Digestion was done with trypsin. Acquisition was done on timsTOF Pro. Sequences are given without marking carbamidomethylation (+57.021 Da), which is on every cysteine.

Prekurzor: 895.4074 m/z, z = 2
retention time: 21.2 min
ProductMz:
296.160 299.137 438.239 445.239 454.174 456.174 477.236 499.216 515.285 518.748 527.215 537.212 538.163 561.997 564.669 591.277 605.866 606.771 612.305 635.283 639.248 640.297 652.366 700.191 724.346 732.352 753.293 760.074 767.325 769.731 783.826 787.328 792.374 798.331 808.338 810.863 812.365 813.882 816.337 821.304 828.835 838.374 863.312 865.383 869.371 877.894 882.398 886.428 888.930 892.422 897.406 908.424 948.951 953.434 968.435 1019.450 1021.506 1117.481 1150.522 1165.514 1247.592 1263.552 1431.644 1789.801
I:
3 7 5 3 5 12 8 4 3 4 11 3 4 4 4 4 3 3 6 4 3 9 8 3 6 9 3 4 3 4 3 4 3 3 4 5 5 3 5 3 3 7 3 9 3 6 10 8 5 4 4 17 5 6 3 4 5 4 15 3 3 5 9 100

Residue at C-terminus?
Lysine, K.

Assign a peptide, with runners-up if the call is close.
YYEALNQANNGNYQK
Confidence in the match: 0.99

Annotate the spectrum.
438.24 -> y3 | 908.42 -> y8 | 518.75 -> y9^2 | 1150.52 -> y10 | 732.35 -> y13^2 | 813.88 -> y14^2 | 456.17 -> b3 | 527.22 -> b4 | 640.30 -> b5 | 882.40 -> b7 | 953.43 -> b8 | 1019.45 -> y9-NH3 | 865.38 -> b7-NH3 | 299.14 -> a2 | 499.22 -> a4 | 612.31 -> a5 | 477.24 -> internal-YEAL

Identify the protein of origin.
Filamentation induced by cAMP protein Fic (Fjoh_4508, A5FBB3), residues 221 to 235.